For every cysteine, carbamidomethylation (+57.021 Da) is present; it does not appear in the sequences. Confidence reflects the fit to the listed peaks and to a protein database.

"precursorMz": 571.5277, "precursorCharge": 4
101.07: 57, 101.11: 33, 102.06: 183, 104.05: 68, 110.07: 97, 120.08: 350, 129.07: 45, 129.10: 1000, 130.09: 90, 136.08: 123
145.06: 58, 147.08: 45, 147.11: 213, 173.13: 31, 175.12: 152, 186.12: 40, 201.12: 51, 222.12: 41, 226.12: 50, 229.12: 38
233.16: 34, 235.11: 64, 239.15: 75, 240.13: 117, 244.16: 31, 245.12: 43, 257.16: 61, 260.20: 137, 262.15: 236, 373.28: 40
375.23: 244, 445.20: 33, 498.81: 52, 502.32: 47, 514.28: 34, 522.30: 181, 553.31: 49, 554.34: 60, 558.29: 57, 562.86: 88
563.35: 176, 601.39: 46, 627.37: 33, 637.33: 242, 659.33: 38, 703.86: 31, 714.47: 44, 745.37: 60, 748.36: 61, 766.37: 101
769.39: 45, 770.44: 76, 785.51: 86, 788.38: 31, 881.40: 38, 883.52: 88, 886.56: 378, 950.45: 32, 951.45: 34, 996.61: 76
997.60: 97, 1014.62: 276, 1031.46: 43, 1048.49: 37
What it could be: {"SGDGKLTENEKAMGVEDFISR": 0.99}
PTMs: none
Chemical formula: C95H155N27O36S
Residues whose order the peaks leave open: S1-G2, D3-K5, N9-E10, K11-V15
Fragment assignments:
- F immonium, 120.08
- y3, 375.23
- y5, 637.33
- y2, 262.15
- E immonium, 102.06
- y4, 522.30
- y1, 175.12
- y6, 766.37
- M immonium, 104.05
- y13++, 748.36
- b2, 145.06
- b6, 558.29
- y2-NH3, 245.12
- b10, 1031.46
- b17++, 881.40
- b7, 659.33
- b5, 445.20
- K immonium, 101.11
- b8, 788.38

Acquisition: Cleaved with trypsin. These spectra were measured on Q Exactive HF-X.